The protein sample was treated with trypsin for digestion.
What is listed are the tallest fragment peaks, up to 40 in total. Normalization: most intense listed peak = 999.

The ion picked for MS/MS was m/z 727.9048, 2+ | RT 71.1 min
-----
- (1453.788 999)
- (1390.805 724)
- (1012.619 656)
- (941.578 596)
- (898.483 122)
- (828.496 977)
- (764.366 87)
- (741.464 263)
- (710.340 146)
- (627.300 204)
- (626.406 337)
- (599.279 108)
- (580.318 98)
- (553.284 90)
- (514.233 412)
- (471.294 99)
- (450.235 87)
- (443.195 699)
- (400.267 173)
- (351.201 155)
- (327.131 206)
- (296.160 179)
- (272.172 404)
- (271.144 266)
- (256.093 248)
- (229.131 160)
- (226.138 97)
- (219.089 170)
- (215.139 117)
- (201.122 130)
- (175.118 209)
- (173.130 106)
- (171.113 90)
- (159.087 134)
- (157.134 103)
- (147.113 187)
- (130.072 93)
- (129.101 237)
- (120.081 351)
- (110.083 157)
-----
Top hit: [-17.0265]-QIAM[+15.9949]ALSDILKPR
Assignment confidence: 0.99
Monoisotopic mass: 1453.7963 Da | Bonds covered: 8 of 12 | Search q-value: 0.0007 | Neutral mass: 1453.795 Da | Residues the ladder does not order: Q1-A3, D8-L10
Annotated peaks:
y7: 828.50
b4: 443.20
y9: 1012.62
y8: 941.58
b5: 514.23
y2: 272.17
y6: 741.46
y1: 175.12
b3: 296.16
y3: 400.27
int LS: 201.12
int LS-28: 173.13
y8(2+): 471.29
b5-64: 450.24